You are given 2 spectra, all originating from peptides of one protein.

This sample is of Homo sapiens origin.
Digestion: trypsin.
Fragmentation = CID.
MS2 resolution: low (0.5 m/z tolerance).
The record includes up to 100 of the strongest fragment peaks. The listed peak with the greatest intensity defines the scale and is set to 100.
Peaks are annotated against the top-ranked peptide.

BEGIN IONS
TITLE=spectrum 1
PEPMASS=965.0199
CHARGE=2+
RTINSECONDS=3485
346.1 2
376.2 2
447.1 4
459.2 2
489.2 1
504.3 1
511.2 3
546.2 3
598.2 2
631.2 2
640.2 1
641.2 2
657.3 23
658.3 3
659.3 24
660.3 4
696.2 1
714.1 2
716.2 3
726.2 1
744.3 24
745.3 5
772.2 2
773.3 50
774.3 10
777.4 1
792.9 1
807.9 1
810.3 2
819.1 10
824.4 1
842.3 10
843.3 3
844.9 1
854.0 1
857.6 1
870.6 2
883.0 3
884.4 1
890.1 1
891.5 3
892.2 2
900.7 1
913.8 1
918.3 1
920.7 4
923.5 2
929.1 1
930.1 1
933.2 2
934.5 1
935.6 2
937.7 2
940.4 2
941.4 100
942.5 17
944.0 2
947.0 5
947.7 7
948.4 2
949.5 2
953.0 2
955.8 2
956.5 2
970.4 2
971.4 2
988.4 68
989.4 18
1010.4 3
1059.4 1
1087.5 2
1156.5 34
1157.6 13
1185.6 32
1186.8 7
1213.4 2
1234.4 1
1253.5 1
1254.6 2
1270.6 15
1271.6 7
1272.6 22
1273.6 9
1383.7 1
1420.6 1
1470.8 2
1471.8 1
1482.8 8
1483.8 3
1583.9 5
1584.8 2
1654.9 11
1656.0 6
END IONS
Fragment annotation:
447.1,y(4)
459.2,b(2)
546.2,b(3)
641.2,b(4)-H2O
657.3,y(6)
658.3,y(6) iso1
659.3,b(4)
660.3,b(4) iso1
744.3,y(7)
773.3,b(5)
774.3,b(5) iso1
842.3,a(6)
870.6,b(6)
891.5,y(8)
941.4,b(7)
942.5,b(7) iso1
970.4,y(9)-H2O
988.4,y(9)
989.4,y(9) iso1
1010.4,a(8)
1156.5,y(11)
1157.6,y(11) iso1
1185.6,b(9)
1270.6,y(12)
1271.6,y(12) iso1
1272.6,b(10)
1273.6,b(10) iso1
1482.8,b(12)
1483.8,b(12) iso1
1583.9,b(13)
1584.8,b(13) iso1
1654.9,b(14)
1656.0,b(14) iso1
Sequence: [+229.1629]-TQSLNPAPFSPLTAQQ
Match probability: 0.99

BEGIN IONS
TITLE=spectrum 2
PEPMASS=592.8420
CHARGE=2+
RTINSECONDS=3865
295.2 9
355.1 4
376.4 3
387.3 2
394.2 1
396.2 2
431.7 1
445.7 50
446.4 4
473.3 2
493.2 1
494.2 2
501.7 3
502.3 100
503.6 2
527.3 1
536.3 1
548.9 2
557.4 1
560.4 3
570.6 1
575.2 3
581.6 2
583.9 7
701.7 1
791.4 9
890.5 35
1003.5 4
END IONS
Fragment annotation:
295.2,y(2)
394.2,y(3)
583.9,parent-H2O²⁺
791.4,b(5)
890.5,b(6)
1003.5,b(7)
Sequence: [+229.1629]-LSPTYVLY
Match probability: 0.99

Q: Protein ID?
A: Afadin (AFDN, P55196).